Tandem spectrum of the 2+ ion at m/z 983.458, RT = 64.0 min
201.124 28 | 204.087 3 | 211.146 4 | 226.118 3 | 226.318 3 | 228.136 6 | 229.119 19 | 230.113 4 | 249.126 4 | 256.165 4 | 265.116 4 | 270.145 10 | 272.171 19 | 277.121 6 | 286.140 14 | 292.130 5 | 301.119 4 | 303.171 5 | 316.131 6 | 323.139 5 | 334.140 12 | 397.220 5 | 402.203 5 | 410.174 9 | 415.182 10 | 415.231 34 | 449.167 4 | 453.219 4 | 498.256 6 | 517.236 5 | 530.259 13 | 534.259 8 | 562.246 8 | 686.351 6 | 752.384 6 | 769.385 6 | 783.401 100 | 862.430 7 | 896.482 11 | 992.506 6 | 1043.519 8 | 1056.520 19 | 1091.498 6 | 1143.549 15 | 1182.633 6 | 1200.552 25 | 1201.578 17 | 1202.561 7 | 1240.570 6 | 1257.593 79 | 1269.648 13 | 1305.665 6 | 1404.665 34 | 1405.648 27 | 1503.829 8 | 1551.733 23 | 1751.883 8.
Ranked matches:
1) DIGEFFGGSC[Carbamidomethyl]LPGVDE[Methyl]PR 90%
Theoretical neutral mass: 1964.8938 Da; Explained intensity: 66%; Bond coverage: 13 of 17; From protein: Transferrin (LOC113509694, Q6UQ29); Location: 510-527; Measured neutral mass: 1964.901 Da; Order taken from the database: D1-I2, G13-V14, P17-R18
Ions assigned:
201.124 28 a(2) | 204.087 3 none | 211.146 4 int. LP | 226.118 3 none | 226.318 3 none | 228.136 6 none | 229.119 19 b(2) | 230.113 4 none | 249.126 4 int. EF-CO | 256.165 4 none | 265.116 4 none | 270.145 10 none | 272.171 19 y(2) | 277.121 6 int. EF | 286.140 14 b(3) | 292.130 5 none | 301.119 4 none | 303.171 5 none | 316.131 6 int. GEF-H2O | 323.139 5 none | 334.140 12 int. GEF | 397.220 5 y(3)-H2O | 402.203 5 none | 410.174 9 none | 415.182 10 b(4) | 415.231 34 y(3) | 449.167 4 none | 453.219 4 none | 498.256 6 none | 517.236 5 none | 530.259 13 y(4) | 534.259 8 a(5) | 562.246 8 b(5) | 686.351 6 y(6) | 752.384 6 none | 769.385 6 none | 783.401 100 y(7) | 862.430 7 none | 896.482 11 y(8) | 992.506 6 none | 1043.519 8 none | 1056.520 19 y(9) | 1091.498 6 none | 1143.549 15 y(10) | 1182.633 6 none | 1200.552 25 none | 1201.578 17 none | 1202.561 7 none | 1240.570 6 y(12)-NH3 | 1257.593 79 y(12) | 1269.648 13 none | 1305.665 6 none | 1404.665 34 y(13) | 1405.648 27 none | 1503.829 8 none | 1551.733 23 y(14) | 1751.883 8 none.

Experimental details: Sampled organism(s): Galleria mellonella. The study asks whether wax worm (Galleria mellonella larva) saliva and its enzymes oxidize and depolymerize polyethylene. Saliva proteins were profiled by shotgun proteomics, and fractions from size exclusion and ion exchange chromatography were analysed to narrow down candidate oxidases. Saliva diluted in Tris-Cl/NaCl/DTT/glycerol buffer; tryptic peptides separated on Easy-nLC 1000 with PepMap C18 (15 cm), 60 min gradient; Q Exactive HF, data-dependent top-15 HCD, positive mode; Sequest/Proteome Discoverer search. Recorded for this sample: material: saliva; time: larva; medium: beeswax. Cleavage enzyme: trypsin. Acquired on Q Exactive HF.